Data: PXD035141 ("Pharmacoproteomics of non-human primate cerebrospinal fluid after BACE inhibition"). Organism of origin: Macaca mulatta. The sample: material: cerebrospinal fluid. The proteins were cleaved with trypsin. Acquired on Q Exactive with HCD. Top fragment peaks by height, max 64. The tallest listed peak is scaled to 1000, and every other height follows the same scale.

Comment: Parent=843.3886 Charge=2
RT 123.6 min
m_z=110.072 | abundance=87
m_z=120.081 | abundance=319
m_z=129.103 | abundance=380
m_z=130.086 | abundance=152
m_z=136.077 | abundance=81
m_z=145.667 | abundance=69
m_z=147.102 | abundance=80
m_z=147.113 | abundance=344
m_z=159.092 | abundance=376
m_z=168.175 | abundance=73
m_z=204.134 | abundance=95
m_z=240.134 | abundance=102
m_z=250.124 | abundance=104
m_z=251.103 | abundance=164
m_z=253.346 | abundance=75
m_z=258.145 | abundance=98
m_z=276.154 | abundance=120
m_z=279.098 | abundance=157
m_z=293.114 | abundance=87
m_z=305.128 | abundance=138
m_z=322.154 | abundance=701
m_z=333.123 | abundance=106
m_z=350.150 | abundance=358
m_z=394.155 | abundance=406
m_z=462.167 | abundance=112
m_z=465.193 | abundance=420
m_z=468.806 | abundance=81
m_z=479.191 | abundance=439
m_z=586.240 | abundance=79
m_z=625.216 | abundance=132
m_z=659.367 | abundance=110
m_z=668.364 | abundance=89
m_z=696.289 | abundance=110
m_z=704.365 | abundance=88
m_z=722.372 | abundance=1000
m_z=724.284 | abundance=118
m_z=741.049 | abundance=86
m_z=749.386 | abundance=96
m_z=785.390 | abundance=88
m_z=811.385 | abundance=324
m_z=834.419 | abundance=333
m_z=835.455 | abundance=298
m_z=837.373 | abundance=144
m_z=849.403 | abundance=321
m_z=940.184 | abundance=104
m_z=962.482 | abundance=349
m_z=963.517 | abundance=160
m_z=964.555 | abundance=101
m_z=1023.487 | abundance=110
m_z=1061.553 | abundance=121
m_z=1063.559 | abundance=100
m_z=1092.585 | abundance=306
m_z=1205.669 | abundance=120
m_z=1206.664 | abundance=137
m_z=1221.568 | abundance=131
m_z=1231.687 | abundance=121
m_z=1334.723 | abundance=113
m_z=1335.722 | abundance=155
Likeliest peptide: C(+39.99)LHAC(+57.02)VISPEIM(+15.99)EK
Confidence: 0.65
Competing matches: C(+39.99)LHAC(+57.02)VISP(+15.99)EIMEK, probability 0.05; something unlisted, probability 0.30
Fragment assignments for the leading candidate: 465.193 = b4 | 394.155 = b3 | 129.103 = y1-H2O | 962.482 = y8 | 147.113 = y1 | 811.385 = precursor-CH4SO^2 | 849.403 = y7 | 130.086 = y1-NH3 | 837.373 = b7 | 625.216 = b5 | 1221.568 = y10 | 1061.553 = y9 | 276.154 = y2 | 724.284 = b6 | 696.289 = a6 | 258.145 = y2-H2O | 110.072 = imm H